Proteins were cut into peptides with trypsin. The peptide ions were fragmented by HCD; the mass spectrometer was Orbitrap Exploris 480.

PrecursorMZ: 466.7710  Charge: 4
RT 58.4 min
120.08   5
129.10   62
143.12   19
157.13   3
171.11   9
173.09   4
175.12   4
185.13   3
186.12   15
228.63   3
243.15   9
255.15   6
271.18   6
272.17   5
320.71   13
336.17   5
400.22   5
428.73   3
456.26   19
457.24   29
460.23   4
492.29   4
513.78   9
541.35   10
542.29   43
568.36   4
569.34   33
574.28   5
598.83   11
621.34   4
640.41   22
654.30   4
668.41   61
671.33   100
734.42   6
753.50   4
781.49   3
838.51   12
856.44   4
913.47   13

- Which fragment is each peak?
  175.12 is y1, 272.17 is y2, 460.23 is y4, 574.28 is y5, 671.33 is y6, 336.17 is y6²⁺, 400.22 is y7²⁺, 856.44 is y8, 428.73 is y8²⁺, 913.47 is y9, 457.24 is y9²⁺, 513.78 is y10²⁺, 542.29 is y11²⁺, 598.83 is y12²⁺, 185.13 is b2, 456.26 is b4, 228.63 is b4²⁺, 569.34 is b5, 668.41 is b6, 781.49 is b7, 838.51 is b8, 255.15 is y2-NH3, 654.30 is y6-NH3, 157.13 is a2, 541.35 is a5, 640.41 is a6, 753.50 is a7, 143.12 is int. IG-CO, 171.11 is int. IG, 186.12 is int. GK, 243.15 is int. GGK

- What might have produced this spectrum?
  ALRDIVIGLGGKPNGMPR
How sure: secure, 99%
Alternatives: none

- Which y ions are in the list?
  y1, y2, y4, y5, y6, y7, y8, y9, y10, y11 and y12.

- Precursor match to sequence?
  The expected m/z is 466.7701, making the error +1.9 ppm.

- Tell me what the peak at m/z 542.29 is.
  The signal at m/z 542.29 is annotated y11²⁺: the last 11 residues (GLGGKPNGMPR), charge 2+.

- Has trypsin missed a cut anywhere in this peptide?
  The enzyme failed to cut after R3, giving a count of 1.